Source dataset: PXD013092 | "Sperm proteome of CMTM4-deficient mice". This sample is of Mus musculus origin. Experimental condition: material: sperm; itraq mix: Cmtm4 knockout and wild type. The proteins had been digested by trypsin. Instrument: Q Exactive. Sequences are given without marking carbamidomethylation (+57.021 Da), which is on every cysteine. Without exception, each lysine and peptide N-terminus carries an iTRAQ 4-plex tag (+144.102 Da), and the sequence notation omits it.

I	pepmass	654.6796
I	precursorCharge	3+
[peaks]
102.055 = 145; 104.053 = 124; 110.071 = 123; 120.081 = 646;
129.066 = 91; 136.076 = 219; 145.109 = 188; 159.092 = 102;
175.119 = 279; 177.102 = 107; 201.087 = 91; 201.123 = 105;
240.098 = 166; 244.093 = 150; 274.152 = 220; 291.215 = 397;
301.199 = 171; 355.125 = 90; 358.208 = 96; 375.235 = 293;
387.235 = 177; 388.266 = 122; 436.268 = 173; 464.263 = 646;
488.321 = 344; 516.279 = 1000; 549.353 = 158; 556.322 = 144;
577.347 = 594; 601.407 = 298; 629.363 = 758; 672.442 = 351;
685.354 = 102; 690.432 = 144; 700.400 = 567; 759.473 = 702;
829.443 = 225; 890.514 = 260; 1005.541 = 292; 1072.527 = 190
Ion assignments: y1 +R (175.119), y3 +SL (375.235), y4 +I (488.321), y5 +L (601.407), y6 +A (672.442), y7 +S (759.473), y8 +M (890.514), y9 +D (1005.541), b1 +E (274.152), b2 +I (387.235), b3 +E (516.279), b4 +I (629.363), b5 +A (700.400), b6 +E (829.443), b8 +QD (1072.527), y3-NH3 (358.208), int. AE (201.087), int. IS (201.123), int. QD (244.093), imm E (102.055), imm M (104.053), intact tag (145.109)
Peptide call: EIEIAEQDMSALISLR
Match probability: 99%
PTMs: only the fixed ones | Formula: C81[13C]3H144N21[15N]O29S | Precursor mass error: -4.7 ppm | Share of listed intensity explained: 62% | Bonds covered: 14 of 15 | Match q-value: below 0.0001 | From protein: S-adenosylhomocysteine hydrolase-like protein 1 (Ahcyl1, Q80SW1) | Species: Mus musculus | Measured neutral mass: 1961.017 Da | Stretches of unproven order: S14-L15